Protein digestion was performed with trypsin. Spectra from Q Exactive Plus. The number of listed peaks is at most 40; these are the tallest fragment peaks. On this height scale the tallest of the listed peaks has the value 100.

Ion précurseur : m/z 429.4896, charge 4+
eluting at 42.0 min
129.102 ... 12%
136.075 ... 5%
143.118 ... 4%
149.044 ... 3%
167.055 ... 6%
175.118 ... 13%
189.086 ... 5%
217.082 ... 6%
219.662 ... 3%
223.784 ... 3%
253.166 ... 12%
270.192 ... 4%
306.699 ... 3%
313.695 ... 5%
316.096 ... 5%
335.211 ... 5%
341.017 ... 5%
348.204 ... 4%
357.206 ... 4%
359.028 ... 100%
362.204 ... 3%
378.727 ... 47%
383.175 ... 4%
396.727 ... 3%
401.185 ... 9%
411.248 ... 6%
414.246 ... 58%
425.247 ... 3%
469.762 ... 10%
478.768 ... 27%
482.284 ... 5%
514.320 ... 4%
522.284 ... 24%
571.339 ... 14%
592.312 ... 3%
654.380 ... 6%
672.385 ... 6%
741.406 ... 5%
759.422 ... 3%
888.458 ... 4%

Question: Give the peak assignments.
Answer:
y8++	414.25
y7++	378.73
y9++	478.77
y10++	522.28
b5	571.34
y1	175.12
b2-NH3	253.17
y9-H2O++	469.76
b6-H2O	654.38
y3-NH3	411.25
internal SE	217.08
b6	672.39
y4-NH3	482.28
y6++	335.21
internal TS	189.09
b7-H2O	741.41
b2	270.19
b4	514.32
b8	888.46
y12-H2O++	592.31
b7	759.42
y5++	306.70

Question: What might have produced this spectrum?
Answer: LRIMGTSEASGLAPRR
Reliability: 0.99
Could also be: none in contention

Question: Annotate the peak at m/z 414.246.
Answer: The signal at m/z 414.246 is annotated y8++: the last 8 residues (ASGLAPRR), charge 2+.

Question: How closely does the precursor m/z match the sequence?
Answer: Compared with the calculated m/z (429.4900), the error amounts to -0.9 ppm.

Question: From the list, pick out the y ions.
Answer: y1, y5, y6, y7, y8, y9 and y10.

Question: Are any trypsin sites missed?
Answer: 2 missed: after R2 and R15.